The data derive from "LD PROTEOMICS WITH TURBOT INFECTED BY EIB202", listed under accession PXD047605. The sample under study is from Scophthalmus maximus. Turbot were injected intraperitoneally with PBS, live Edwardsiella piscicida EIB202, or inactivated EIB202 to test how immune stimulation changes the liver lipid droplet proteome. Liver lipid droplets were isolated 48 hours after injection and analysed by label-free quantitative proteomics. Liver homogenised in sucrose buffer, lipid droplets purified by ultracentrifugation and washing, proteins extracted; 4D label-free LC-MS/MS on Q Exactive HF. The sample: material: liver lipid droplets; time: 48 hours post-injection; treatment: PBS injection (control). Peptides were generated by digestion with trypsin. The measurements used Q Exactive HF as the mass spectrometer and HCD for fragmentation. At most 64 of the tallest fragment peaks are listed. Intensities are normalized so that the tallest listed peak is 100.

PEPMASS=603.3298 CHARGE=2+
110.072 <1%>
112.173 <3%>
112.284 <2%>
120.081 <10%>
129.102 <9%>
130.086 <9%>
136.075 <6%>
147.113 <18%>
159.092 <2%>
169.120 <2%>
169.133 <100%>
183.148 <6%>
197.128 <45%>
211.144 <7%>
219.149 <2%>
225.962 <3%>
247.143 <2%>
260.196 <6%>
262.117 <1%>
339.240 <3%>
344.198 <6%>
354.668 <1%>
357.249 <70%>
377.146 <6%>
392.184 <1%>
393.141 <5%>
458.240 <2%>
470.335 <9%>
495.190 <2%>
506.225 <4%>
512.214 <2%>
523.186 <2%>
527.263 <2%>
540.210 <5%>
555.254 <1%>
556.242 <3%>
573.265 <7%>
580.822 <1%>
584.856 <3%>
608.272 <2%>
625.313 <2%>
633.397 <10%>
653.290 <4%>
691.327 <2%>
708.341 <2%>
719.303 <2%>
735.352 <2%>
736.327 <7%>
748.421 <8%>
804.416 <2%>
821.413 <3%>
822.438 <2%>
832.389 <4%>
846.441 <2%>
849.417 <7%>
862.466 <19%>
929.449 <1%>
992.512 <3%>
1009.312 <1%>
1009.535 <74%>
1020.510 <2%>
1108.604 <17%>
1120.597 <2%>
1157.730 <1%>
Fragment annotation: 120.081 = immonium F; 129.102 = y1-H2O; 130.086 = y1-NH3; 136.075 = immonium Y; 147.113 = y1; 169.133 = a2; 183.148 = int LP-CO; 197.128 = b2; 211.144 = int LP; 219.149 = int VF-CO; 247.143 = int VF; 260.196 = y2; 262.117 = int FN; 339.240 = y3-H2O; 344.198 = b3; 357.249 = y3; 377.146 = int FND; 392.184 = int DYL; 393.141 = int NDY; 458.240 = b4; 470.335 = y4; 506.225 = int NDYL; 540.210 = int FNDY; 555.254 = b5-H2O; 556.242 = b5-NH3; 573.265 = b5; 633.397 = y5; 719.303 = b6-NH3; 736.327 = b6; 748.421 = y6; 821.413 = a7; 832.389 = b7-NH3; 849.417 = b7; 862.466 = y7; 992.512 = y8-NH3; 1009.535 = y8; 1108.604 = y9
Leading candidate: PVFNDYLPLK (0.99)
Monoisotopic mass: 1204.6492 Da
Error: -3.5 ppm
Stretches of unproven order: none